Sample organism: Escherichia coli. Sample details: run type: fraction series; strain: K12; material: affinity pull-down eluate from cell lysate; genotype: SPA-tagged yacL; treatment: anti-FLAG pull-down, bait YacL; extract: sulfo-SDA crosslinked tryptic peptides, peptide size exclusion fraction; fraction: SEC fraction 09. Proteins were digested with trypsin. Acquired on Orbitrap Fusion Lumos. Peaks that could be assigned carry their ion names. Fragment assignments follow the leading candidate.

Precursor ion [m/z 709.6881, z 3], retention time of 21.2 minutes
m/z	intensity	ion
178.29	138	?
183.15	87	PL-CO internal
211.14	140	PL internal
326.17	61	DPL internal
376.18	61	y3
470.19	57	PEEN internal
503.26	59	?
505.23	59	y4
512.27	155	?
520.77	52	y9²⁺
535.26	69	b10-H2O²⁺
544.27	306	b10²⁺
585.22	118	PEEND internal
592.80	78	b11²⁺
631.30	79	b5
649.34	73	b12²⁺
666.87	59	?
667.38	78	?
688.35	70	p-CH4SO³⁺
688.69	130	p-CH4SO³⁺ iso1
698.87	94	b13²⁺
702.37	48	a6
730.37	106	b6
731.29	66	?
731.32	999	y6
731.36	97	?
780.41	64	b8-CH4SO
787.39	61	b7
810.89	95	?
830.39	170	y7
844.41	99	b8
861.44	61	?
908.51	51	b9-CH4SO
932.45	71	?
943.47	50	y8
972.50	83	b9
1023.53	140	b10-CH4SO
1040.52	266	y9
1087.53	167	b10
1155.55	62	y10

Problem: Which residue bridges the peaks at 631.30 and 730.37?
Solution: The difference is 99.07, which corresponds to valine (V), residue mass 99.07.

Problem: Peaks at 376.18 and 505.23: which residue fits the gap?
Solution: A gap of 129.05 fits glutamate (E), residue mass 129.04.

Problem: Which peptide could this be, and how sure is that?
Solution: ARQM[Oxidation]QVGGKDPLVPEENDK (very strong, 99%)

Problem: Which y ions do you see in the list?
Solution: y3, y4, y6, y7, y8, y9 and y10.

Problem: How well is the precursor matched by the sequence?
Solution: We calculate m/z 709.6881, so the error is -0.1 ppm.

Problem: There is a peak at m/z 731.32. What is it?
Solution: At m/z 731.32 the ion is y6, which denotes the last 6 residues (PEENDK), charge 1+.